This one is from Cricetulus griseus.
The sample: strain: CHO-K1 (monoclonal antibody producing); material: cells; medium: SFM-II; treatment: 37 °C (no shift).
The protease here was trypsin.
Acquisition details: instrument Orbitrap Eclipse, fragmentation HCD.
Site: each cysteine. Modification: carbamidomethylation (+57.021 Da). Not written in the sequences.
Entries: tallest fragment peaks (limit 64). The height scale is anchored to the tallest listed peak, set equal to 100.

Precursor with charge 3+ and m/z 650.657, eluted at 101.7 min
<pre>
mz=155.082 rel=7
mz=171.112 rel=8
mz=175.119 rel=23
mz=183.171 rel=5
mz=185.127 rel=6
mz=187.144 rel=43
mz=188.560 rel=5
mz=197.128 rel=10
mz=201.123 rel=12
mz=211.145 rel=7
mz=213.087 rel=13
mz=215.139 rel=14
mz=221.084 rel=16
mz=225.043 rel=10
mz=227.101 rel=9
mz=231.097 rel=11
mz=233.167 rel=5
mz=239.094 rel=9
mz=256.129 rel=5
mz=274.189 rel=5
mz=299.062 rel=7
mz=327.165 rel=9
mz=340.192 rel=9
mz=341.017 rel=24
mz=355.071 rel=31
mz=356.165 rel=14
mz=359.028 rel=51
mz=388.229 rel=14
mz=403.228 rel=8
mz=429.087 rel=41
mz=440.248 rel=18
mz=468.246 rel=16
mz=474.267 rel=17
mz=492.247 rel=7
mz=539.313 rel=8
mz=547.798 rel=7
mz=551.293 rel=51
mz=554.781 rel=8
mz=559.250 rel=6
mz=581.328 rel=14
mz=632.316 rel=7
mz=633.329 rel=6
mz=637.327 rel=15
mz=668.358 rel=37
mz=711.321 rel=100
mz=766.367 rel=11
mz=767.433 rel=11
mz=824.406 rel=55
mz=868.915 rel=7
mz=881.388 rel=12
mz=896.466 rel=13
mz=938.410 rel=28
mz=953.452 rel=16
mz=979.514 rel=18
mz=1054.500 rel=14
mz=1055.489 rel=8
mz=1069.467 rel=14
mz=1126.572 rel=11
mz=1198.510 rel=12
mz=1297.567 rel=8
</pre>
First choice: LPELQSVETELCYNVR (98%)
Elemental formula: C84H136N22O29S | Monoisotopic mass: 1948.9564 Da | Share of listed intensity explained: 47% | Bonds covered: 13 of 15 | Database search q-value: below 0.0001 | Neutral mass: 1948.949 Da
Ions assigned:
<pre>
mz=155.082 rel=7 ion=n/a
mz=171.112 rel=8 ion=n/a
mz=175.119 rel=23 ion=y1
mz=183.171 rel=5 ion=n/a
mz=185.127 rel=6 ion=n/a
mz=187.144 rel=43 ion=n/a
mz=188.560 rel=5 ion=n/a
mz=197.128 rel=10 ion=n/a
mz=201.123 rel=12 ion=n/a
mz=211.145 rel=7 ion=b2
mz=213.087 rel=13 ion=internal ET-H2O
mz=215.139 rel=14 ion=n/a
mz=221.084 rel=16 ion=n/a
mz=225.043 rel=10 ion=n/a
mz=227.101 rel=9 ion=internal PE
mz=231.097 rel=11 ion=internal ET
mz=233.167 rel=5 ion=n/a
mz=239.094 rel=9 ion=n/a
mz=256.129 rel=5 ion=n/a
mz=274.189 rel=5 ion=y2
mz=299.062 rel=7 ion=n/a
mz=327.165 rel=9 ion=n/a
mz=340.192 rel=9 ion=b3
mz=341.017 rel=24 ion=n/a
mz=355.071 rel=31 ion=n/a
mz=356.165 rel=14 ion=y5^2+
mz=359.028 rel=51 ion=n/a
mz=388.229 rel=14 ion=y3
mz=403.228 rel=8 ion=n/a
mz=429.087 rel=41 ion=n/a
mz=440.248 rel=18 ion=n/a
mz=468.246 rel=16 ion=internal PELQ
mz=474.267 rel=17 ion=n/a
mz=492.247 rel=7 ion=n/a
mz=539.313 rel=8 ion=n/a
mz=547.798 rel=7 ion=n/a
mz=551.293 rel=51 ion=y4
mz=554.781 rel=8 ion=n/a
mz=559.250 rel=6 ion=n/a
mz=581.328 rel=14 ion=b5
mz=632.316 rel=7 ion=n/a
mz=633.329 rel=6 ion=n/a
mz=637.327 rel=15 ion=n/a
mz=668.358 rel=37 ion=b6
mz=711.321 rel=100 ion=y5
mz=766.367 rel=11 ion=n/a
mz=767.433 rel=11 ion=b7
mz=824.406 rel=55 ion=y6
mz=868.915 rel=7 ion=n/a
mz=881.388 rel=12 ion=n/a
mz=896.466 rel=13 ion=b8
mz=938.410 rel=28 ion=n/a
mz=953.452 rel=16 ion=y7
mz=979.514 rel=18 ion=b9-H2O
mz=1054.500 rel=14 ion=y8
mz=1055.489 rel=8 ion=n/a
mz=1069.467 rel=14 ion=n/a
mz=1126.572 rel=11 ion=b10
mz=1198.510 rel=12 ion=n/a
mz=1297.567 rel=8 ion=n/a
</pre>